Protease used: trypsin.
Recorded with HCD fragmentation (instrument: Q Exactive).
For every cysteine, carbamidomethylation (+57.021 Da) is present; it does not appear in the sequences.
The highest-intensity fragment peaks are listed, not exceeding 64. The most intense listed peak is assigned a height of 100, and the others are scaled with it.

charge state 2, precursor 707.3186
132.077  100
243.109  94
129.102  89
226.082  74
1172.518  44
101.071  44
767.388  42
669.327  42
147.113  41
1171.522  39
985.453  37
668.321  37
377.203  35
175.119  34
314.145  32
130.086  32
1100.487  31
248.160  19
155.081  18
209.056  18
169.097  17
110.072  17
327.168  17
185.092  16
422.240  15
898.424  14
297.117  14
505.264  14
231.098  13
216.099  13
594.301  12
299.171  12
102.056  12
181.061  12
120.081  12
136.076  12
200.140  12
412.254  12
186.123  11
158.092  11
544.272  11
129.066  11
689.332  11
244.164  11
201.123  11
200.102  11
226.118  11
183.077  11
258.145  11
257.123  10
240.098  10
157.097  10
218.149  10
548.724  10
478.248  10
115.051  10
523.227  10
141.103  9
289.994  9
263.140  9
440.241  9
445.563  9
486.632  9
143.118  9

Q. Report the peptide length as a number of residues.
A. Residues: 12.

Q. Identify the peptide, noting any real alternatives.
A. {"NQADSMVYQTEK": "secure, 99%"}

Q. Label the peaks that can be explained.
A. b2 (243.109), y1-H2O (129.102), b2-NH3 (226.082), y10 iso1 (1172.518), immonium Q (101.071), y6 (767.388), y1 (147.113), y10 (1171.522), y8 (985.453), y5 (668.321), y3 (377.203), b3 (314.145), y1-NH3 (130.086), y9 (1100.487), y7 (898.424), b3-NH3 (297.117), y4 (505.264), immonium E (102.056), immonium Y (136.076), y2-H2O (258.145)

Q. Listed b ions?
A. b2 and b3.

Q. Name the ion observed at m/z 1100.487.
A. The m/z 1100.487 peak is y9, meaning the last 9 residues (DSMVYQTEK), charge 1+.

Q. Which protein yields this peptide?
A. Uncharacterized protein (D9Q98_000331, A0A9D4TXZ2), residues 576 to 587.

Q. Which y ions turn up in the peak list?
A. y1, y3, y4, y5, y6, y7, y8, y9 and y10.